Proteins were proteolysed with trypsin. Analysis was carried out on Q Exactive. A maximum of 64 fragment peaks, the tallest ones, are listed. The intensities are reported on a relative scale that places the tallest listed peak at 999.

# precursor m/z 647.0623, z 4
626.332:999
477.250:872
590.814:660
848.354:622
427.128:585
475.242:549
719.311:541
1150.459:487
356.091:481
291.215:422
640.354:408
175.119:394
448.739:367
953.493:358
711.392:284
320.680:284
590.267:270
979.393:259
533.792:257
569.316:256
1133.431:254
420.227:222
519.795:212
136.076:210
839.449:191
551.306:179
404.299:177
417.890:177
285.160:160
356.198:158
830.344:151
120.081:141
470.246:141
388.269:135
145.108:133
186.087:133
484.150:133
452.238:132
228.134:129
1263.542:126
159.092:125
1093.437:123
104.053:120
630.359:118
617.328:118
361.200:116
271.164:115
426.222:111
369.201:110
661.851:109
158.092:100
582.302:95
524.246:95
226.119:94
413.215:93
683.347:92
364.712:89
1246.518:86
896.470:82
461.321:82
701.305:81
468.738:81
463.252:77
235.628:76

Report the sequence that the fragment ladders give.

The precursor at m/z 647.0623 with charge 4+ has a neutral mass of 2584.220 Da.

y series, C-terminal end first, starting from the mass of water plus a proton (19.018):
y1 175.119: +156.101 = R
y2 361.200: +186.081 = W
y3 475.242: +114.042 = N
y4 590.267: +115.025 = D
y5 719.311: +129.044 = E
y6 848.354: +129.043 = E
y7 979.393: +131.039 = M
y8 1093.437: +114.044 = N
y9 1150.459: +57.022 = G
y10 1263.542: +113.083 = L/I
From the last y ion to the whole peptide (MH+): 1321.69 = residues left unassigned

The b series goes from the N-terminus, and its starting value is a proton (1.007):
b2 369.201: +368.194 = a gap that could be H + S, after taking off the terminal +144.10
b3 470.246: +101.045 = T
b4 569.316: +99.070 = V
b5 640.354: +71.038 = A
b6 711.392: +71.038 = A
b7 839.449: +128.057 = Q
b8 896.470: +57.021 = G
b9 953.493: +57.023 = G

The complement of y 1263.542 lies 369.20 from b 953.493: residues left unassigned

That gives <gap 368.194>TVAAQGG<gap 369.20>LGNMEEDNWR; these steps do not settle the rest. Leu and Ile weigh the same, so both are written L.

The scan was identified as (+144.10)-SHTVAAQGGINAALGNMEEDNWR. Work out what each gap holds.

368.194: (+144.10)-SH, 368.193 by calculation
369.20: INAA, 369.201 by calculation
The whole peptide comes to 2584.221 Da, against 2584.220 measured.

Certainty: 99%
Peak annotations: {"immonium M": 104.05, "intact tag": 145.11, "y1-NH3": 158.09, "immonium W": 159.09, "y1": 175.12, "int. QG": 186.09, "int. IN": 228.13, "b3^2": 235.63, "b4^2": 285.16, "b5^2": 320.68, "b6^2": 356.20, "y2": 361.20, "b2": 369.20, "b7^2": 420.23, "b8^2": 448.74, "b3-H2O": 452.24, "b9-NH3^2": 468.74, "b3": 470.25, "y3": 475.24, "b9^2": 477.25, "b10^2": 533.79, "b4-H2O": 551.31, "b4": 569.32, "b11-NH3^2": 582.30, "y4": 590.27, "b11^2": 590.81, "b12-H2O^2": 617.33, "b12^2": 626.33, "b5": 640.35, "b13^2": 661.85, "y5-H2O": 701.31, "b6": 711.39, "y5": 719.31, "y6-H2O": 830.34, "b7": 839.45, "y6": 848.35, "b8": 896.47, "b9": 953.49, "y7": 979.39, "y8": 1093.44, "y9-NH3": 1133.43, "y9": 1150.46, "y10-NH3": 1246.52, "y10": 1263.54}